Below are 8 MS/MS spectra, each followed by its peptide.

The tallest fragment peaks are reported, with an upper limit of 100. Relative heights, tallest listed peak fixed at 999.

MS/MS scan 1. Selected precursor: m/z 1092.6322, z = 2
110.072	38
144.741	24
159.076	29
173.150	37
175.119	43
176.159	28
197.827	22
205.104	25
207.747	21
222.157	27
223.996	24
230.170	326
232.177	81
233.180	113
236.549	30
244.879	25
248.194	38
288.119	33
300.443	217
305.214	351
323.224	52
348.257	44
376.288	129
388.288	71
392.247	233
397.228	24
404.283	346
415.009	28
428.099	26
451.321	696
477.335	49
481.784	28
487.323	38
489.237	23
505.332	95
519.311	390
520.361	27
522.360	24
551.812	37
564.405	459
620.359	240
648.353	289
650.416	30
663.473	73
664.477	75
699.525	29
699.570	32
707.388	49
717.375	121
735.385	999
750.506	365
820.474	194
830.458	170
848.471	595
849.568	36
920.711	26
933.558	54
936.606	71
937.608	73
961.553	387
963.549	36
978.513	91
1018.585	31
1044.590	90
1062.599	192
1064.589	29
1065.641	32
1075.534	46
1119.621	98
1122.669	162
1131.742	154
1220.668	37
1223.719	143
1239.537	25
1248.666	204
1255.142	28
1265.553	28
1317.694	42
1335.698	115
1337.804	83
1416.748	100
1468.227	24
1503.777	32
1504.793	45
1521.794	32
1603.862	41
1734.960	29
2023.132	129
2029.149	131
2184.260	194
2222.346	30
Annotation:
159.08 internal TG
288.12 internal TGE
305.21 intact tag
376.29 a1
404.28 b1
451.32 y1
519.31 b2
564.41 y2
620.36 a3
648.35 b3
663.47 y3
707.39 a4
717.38 b4-H2O
735.39 b4
750.51 y4
820.47 a5
830.46 b5-H2O
848.47 b5
849.57 y5
933.56 a6
936.61 y6
937.61 y6 isotope
961.55 b6
1044.59 b7-H2O
1062.60 b7
1065.64 y7
1119.62 b8
1122.67 y8
1220.67 a9
1223.72 y9
1248.67 b9
1317.69 b10-H2O
1335.70 b10
1416.75 b11-H2O
1503.78 b12-H2O
1504.79 b12-H2O isotope
1521.79 b12
2184.26 prec
Top hit: [TMTpro]-VDQ[Deamidated]SILTGESVSVIK[TMTpro]
Probability correct: 0.99
Next best: none in contention
Elemental formula: C84[13C]14H168N18[15N]4O32
Matched intensity: 72%

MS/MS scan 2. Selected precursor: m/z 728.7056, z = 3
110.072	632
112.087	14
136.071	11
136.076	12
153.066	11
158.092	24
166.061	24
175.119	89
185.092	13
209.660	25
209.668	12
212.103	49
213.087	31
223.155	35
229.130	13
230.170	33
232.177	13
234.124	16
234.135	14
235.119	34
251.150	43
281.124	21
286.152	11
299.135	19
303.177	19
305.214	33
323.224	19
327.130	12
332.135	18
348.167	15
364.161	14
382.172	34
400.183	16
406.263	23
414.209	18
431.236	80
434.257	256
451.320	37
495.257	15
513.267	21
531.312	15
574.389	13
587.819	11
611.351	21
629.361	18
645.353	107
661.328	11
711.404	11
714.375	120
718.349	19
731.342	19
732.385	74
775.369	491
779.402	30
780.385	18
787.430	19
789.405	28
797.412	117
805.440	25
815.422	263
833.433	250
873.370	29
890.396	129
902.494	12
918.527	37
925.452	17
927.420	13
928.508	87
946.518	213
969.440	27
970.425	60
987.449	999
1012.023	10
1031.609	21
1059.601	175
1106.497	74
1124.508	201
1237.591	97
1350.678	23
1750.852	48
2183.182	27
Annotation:
110.07 immonium H
112.09 immonium R-NH3
158.09 y1-NH3
175.12 y1
185.09 internal PN[Deamidated]-CO
212.10 internal PN
213.09 internal PN[Deamidated]
223.16 internal LH-CO
229.13 y2-NH3
235.12 internal HP
251.15 internal LH
281.12 internal PNS-H2O
286.15 y3-NH3
299.14 internal PNS
303.18 y3
305.21 intact tag
327.13 internal PN[Deamidated]GG
400.18 internal PNST
406.26 a1
414.21 y4-NH3
431.24 y4
434.26 b1
513.27 internal PNSTI
531.31 b2
645.35 b3
661.33 y6
714.38 b4-H2O
718.35 y7
732.39 b4
775.37 y8
805.44 a5
815.42 b5-H2O
833.43 b5
873.37 y9-NH3
890.40 y9
918.53 a6
928.51 b6-H2O
946.52 b6
969.44 y10-H2O
970.43 y10-NH3
987.45 y10
1031.61 a7
1059.60 b7
1106.50 y11-H2O
1124.51 y11
1237.59 y12
1350.68 y13
Top hit: [TMTpro]-EPNSTILHPN[Deamidated]GGTEQGAR picked at isotope +1
Probability correct: 0.90
Next best: none in contention
Elemental formula: C85[13C]7H148N26[15N]2O33
Matched intensity: 87%

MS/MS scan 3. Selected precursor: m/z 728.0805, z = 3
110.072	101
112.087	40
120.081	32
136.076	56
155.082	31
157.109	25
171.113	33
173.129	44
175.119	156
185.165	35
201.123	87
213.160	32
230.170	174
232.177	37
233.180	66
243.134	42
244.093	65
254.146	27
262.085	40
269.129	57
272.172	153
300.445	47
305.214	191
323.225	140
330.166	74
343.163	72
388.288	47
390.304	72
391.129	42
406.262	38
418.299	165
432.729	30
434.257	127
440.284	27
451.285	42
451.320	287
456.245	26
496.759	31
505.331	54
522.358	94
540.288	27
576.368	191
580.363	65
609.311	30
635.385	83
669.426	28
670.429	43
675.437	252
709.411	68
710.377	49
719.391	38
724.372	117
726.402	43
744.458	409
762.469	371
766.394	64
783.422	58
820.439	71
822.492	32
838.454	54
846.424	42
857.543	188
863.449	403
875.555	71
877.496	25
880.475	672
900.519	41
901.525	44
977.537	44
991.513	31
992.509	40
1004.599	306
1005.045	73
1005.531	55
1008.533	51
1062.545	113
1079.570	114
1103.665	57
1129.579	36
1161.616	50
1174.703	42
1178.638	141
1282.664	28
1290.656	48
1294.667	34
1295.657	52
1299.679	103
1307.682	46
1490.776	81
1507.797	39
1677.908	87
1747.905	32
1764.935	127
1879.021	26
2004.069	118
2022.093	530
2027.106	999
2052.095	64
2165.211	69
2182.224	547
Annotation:
112.09 immonium R-NH3
155.08 internal PG
157.11 y1-H2O
171.11 internal AV
173.13 internal SL-CO
175.12 y1
201.12 internal SL
243.13 internal LE
272.17 y2
305.21 intact tag
330.17 internal SLE
390.30 a1
418.30 b1
505.33 b2
540.29 y10^2
576.37 b3
609.31 internal PGPSNR
675.44 b4
726.40 y6
744.46 b5-H2O
762.47 b5
766.39 y7-NH3
783.42 y7
857.54 b6-H2O
863.45 y8-NH3
875.56 b6
880.48 y8
991.51 y9-NH3
1004.60 b7
1008.53 y9
1062.55 y10-NH3
1079.57 y10
1103.67 b8
1161.62 y11-NH3
1174.70 b9
1178.64 y11
1290.66 y12-NH3
1307.68 y12
1490.78 y14-NH3
1507.80 y14
1677.91 y16
1747.91 y17-NH3
1764.94 y17
2182.22 prec
Top hit: [TMTpro]-ISAVSLEVAQPGPSNRPR
Probability correct: 0.99
Next best: none in contention
Elemental formula: C88[13C]7H161N27[15N]2O29
Matched intensity: 55%

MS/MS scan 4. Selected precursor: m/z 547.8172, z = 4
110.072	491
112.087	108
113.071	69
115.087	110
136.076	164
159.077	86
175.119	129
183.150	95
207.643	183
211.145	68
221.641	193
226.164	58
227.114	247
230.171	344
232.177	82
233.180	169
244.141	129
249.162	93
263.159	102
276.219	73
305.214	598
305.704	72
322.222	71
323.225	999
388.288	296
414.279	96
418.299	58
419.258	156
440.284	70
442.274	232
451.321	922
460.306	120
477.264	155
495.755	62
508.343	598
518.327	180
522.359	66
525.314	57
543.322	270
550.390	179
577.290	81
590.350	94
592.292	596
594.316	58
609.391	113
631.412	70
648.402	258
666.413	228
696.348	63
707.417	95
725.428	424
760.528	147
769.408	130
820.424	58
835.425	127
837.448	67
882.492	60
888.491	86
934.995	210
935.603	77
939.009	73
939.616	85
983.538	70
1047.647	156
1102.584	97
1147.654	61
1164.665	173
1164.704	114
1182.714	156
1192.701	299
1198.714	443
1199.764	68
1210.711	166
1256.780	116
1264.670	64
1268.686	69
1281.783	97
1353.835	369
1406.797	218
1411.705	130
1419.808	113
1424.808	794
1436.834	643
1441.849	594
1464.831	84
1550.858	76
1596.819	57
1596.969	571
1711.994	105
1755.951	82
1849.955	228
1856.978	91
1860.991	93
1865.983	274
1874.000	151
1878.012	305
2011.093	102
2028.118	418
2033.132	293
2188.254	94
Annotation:
112.09 immonium R-NH3
226.16 y1^2
305.21 intact tag
451.32 y1
477.26 b2
543.32 prec-H2O^4
550.39 y2
592.29 b3
594.32 internal PGPWR
760.53 y4
835.43 b5
1199.76 y7
1256.78 y8
1353.84 y9
1411.71 b10-NH3
1596.97 y11
1711.99 y12
2188.25 prec
Top hit: [TMTpro]-GDDSRPGPWRPLVK[TMTpro]
Probability correct: 0.99
Next best: none in contention
Elemental formula: C86[13C]14H160N24[15N]4O26
Matched intensity: 24%

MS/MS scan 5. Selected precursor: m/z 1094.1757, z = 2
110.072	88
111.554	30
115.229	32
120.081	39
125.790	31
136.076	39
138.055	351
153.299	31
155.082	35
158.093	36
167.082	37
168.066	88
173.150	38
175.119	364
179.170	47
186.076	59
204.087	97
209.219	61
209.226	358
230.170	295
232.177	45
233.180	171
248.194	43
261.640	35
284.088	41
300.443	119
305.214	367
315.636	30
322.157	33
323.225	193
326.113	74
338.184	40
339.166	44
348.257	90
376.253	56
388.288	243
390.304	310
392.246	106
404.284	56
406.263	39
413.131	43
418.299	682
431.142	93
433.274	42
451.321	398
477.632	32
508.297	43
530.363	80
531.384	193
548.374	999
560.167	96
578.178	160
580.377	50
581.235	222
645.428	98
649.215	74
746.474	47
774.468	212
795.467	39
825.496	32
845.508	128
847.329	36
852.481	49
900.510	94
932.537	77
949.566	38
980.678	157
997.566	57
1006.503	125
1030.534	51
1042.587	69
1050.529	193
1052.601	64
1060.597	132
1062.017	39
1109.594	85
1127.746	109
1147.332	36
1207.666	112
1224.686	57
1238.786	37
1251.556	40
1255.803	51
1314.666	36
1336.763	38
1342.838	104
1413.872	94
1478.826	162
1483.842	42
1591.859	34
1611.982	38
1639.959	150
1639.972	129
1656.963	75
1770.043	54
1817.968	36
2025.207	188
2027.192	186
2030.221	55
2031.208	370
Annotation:
120.08 immonium F
305.21 intact tag
390.30 a1
418.30 b1
451.32 y1
530.36 y2-H2O
531.38 b2
548.37 y2
645.43 b3
746.47 a4
774.47 b4
795.47 internal SQFK[TMTpro]
845.51 b5
932.54 b6
980.68 y3
1042.59 b7-H2O
1060.60 b7
1127.75 y4
1207.67 b8
1238.79 y5-NH3
1255.80 y5
1342.84 y6
1413.87 y7
1611.98 a9
1639.97 b9
1656.96 y9
1770.04 y10
Top hit: [TMTpro]-IINEASQFK[TMTpro]PK[TMTpro]
Probability correct: 0.90
Next best: none in contention
Elemental formula: C82[13C]21H170N18[15N]6O26
Matched intensity: 42%

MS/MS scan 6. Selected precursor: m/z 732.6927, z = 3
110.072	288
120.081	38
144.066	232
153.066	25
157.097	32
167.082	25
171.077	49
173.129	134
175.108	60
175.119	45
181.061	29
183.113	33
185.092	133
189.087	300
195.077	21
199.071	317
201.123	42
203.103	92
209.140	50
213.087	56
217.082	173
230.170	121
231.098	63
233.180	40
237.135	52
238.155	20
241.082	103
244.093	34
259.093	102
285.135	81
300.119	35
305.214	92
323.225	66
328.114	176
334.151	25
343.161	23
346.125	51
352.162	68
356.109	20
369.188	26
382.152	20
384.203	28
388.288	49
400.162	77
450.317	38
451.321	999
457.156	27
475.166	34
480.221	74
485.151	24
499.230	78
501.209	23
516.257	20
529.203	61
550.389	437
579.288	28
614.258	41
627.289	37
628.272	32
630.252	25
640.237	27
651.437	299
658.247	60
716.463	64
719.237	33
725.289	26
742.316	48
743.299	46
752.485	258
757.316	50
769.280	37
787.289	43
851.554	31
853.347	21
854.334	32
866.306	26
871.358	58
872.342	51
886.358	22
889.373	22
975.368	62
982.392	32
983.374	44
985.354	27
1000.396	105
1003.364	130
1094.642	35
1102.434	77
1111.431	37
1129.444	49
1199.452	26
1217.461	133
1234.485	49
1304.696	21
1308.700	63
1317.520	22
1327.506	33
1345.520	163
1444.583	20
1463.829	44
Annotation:
110.07 immonium H
120.08 immonium F
173.13 internal VT-CO
175.11 internal TT-CO
183.11 internal VT-H2O
185.09 internal TT-H2O
189.09 a2
199.07 b2-H2O
201.12 internal VT
203.10 internal TT
209.14 internal HV-CO
213.09 internal TE-H2O
217.08 b2
231.10 internal TE
237.14 internal HV
241.08 internal EE-H2O
244.09 internal DQ
259.09 internal EE
285.14 internal FH
305.21 intact tag
328.11 b3-H2O
343.16 internal VDQ
346.13 b3
352.16 internal HVD
384.20 internal FHV
400.16 internal DFH
451.32 y1
457.16 b4-H2O
475.17 b4
480.22 internal HVDQ
499.23 internal DFHV
529.20 internal EDFH
550.39 y2
651.44 y3
719.24 b6
752.49 y4
851.55 y5
866.31 b7
975.37 a8
985.35 b8-H2O
1003.36 b8
1094.64 y7
1102.43 b9
1199.45 b10-H2O
1217.46 b10
1317.52 a11
1327.51 b11-H2O
1345.52 b11
1444.58 b12
Top hit: DTEEEDFHVDQVTTVK[TMTpro]
Probability correct: 0.99
Next best: none in contention
Elemental formula: C88[13C]7H147N21[15N]2O36
Matched intensity: 72%

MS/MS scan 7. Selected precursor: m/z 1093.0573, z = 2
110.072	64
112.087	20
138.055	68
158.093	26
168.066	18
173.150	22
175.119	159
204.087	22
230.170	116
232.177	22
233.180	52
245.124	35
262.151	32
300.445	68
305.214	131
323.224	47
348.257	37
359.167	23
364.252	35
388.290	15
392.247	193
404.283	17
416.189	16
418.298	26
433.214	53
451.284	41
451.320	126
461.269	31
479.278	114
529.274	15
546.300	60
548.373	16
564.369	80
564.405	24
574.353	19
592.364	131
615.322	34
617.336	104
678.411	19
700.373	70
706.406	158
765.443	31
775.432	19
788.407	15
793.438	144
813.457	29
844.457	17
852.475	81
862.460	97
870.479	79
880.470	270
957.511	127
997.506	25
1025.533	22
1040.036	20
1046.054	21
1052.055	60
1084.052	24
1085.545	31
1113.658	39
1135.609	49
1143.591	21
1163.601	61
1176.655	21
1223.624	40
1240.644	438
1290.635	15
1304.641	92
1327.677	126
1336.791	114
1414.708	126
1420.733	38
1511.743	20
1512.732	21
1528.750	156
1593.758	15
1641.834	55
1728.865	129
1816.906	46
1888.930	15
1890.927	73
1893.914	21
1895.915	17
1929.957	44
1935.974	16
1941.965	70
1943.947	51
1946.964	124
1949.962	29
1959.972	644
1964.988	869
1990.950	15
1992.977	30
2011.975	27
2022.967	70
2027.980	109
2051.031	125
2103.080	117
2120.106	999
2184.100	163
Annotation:
112.09 immonium R-NH3
158.09 y1-NH3
175.12 y1
245.12 y2-NH3
262.15 y2
305.21 intact tag
359.17 y3-NH3
364.25 a1
392.25 b1
416.19 y4-NH3
433.21 y4
451.28 a2
461.27 b2-H2O
479.28 b2
529.27 y5-NH3
546.30 y5
564.37 a3
574.35 b3-H2O
592.36 b3
617.34 y6
678.41 a4
700.37 y7-CH4SO
706.41 b4
765.44 a5
775.43 b5-H2O
793.44 b5
813.46 y8-CH4SO
852.48 a6
862.46 b6-H2O
870.48 y9-CH4SO
880.47 b6
957.51 y10-CH4SO
1084.05 prec-NH3^2
1135.61 a8
1143.59 y11-CH4SO
1163.60 b8
1240.64 y12-CH4SO
1290.64 b10-NH3
1304.64 y12
1327.68 y13-CH4SO
1414.71 y14-CH4SO
1420.73 b11
1528.75 y15-CH4SO
1641.83 y16-CH4SO
1728.87 y17-CH4SO
1992.98 b17-NH3
2184.10 prec
Top hit: [TMTpro]-SSLNSSPWSGLM[Oxidation]ALGNSR picked at isotope +1
Probability correct: 0.99
Next best: none in contention
Elemental formula: C86[13C]7H151N25[15N]2O31S
Matched intensity: 45%

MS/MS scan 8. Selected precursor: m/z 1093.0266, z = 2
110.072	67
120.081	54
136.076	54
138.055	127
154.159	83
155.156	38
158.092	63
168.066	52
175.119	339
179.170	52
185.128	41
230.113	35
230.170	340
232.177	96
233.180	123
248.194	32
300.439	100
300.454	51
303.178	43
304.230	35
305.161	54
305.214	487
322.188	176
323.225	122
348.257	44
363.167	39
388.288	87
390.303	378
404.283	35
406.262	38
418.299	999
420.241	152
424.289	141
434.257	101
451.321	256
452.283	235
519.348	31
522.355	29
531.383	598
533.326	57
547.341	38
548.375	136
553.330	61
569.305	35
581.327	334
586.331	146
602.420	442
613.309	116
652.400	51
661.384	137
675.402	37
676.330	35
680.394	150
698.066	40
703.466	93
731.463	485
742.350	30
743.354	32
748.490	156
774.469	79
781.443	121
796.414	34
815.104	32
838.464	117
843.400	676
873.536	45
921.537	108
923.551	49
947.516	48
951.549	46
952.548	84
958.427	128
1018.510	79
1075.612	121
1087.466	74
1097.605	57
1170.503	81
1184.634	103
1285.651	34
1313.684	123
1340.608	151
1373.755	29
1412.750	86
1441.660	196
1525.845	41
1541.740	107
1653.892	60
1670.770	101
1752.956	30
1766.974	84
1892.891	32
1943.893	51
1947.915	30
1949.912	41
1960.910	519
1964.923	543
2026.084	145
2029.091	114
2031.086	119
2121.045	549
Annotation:
120.08 immonium F
136.08 immonium Y
158.09 y1-NH3
175.12 y1
305.16 y2-NH3
305.21 intact tag
322.19 y2
424.29 a1
452.28 b1
553.33 a2
581.33 b2
613.31 y4
652.40 a3
680.39 b3
742.35 y5
781.44 b4
838.46 b5
843.40 y6
923.55 a6
951.55 b6
958.43 y7
1087.47 y8
1170.50 y9-CH4SO
1340.61 y11-CH4SO
1441.66 y12-CH4SO
Top hit: [TMTpro]-FEVTGLM[Oxidation]EDTQ[Deamidated]YQFR
Probability correct: 0.95
Next best: [TMTpro]-FEVTGLM[Oxidation]EDTQYQ[Deamidated]FR [0.05]
Elemental formula: C91[13C]7H146N20[15N]2O32S
Matched intensity: 29%

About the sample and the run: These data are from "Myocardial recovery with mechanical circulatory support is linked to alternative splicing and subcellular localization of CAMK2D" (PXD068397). The sample material stems from Homo sapiens. Proteolytic enzyme: trypsin. The mass spectrometer was Q Exactive HF-X. Peaks come from MaxQuant's processed lists, in which most multiply charged fragments are given as 1+.